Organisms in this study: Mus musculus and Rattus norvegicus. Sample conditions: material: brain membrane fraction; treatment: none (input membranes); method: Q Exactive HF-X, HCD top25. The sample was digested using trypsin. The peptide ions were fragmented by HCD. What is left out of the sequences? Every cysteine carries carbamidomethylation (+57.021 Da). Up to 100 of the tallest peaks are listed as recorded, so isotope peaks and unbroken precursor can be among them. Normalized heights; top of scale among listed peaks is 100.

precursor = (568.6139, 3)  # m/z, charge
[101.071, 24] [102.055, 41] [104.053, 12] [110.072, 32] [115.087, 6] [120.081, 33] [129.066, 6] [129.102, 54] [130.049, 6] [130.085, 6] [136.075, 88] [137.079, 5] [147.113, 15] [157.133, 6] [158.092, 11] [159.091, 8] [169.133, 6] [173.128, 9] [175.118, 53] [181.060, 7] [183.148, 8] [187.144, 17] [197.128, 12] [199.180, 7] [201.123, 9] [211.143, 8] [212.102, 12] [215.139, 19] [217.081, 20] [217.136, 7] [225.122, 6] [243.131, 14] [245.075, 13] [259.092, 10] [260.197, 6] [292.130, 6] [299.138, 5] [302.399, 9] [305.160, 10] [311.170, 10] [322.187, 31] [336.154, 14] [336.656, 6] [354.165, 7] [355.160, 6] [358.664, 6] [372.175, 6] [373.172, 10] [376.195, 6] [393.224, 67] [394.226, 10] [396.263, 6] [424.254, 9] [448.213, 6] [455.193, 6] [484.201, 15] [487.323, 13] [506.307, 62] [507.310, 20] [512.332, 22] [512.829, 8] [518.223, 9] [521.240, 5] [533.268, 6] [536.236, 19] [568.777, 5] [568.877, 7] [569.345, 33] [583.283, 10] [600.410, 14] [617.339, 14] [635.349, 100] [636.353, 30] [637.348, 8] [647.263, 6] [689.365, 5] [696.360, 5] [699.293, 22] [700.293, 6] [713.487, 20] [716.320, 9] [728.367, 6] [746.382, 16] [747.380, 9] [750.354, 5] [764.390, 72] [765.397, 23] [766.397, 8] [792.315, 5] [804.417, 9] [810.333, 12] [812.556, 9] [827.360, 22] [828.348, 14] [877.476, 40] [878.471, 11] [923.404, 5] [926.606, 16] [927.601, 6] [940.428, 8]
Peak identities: y(1) +R 175.118; y(2) +F 322.187; y(3) +A 393.224; y(4) +L 506.307; y(5) +E 635.349; y(6) +E 764.390; y(7) +L 877.476; b(2) +DE 245.075; b(3) +K 373.172; b(4) +Y 536.236; b(5) +Y 699.293; b(6) +Q 827.360; b(7) +L 940.428; y(1)-17 158.092; y(2)-17 305.160; y(3)-17 376.195; y(5)-18 617.339; y(6)-18 746.382; b(3)-18 355.160; b(4)-18 518.223; b(6)-17 810.333; b(7)-17 923.404; a(2) 217.081; int. LE-28 215.139; int. LE-18 225.122; int. LE 243.131; int. EE 259.092; int. YQ 292.130; int. LEE-18 354.165; int. LEE 372.175; int. YYQ 455.193; int. KYYQ 583.283; Q immonium 101.071; E immonium 102.055; F immonium 120.081; Y immonium 136.075; Y immonium isotope 137.079; y(3) isotope 394.226; y(4) isotope 507.310; y(5) isotope 636.353; y(5) 2nd isotope 637.348; b(5) isotope 700.293; y(6)-18 isotope 747.380; y(6) isotope 765.397; y(6) 2nd isotope 766.397; y(7) isotope 878.471
Possible peptides:
* DEKYYQLEELAFR | near certain
Mods: none | Molecular formula: C78H114N18O25 | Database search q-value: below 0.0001 | Order not shown by the fragments: D1-E2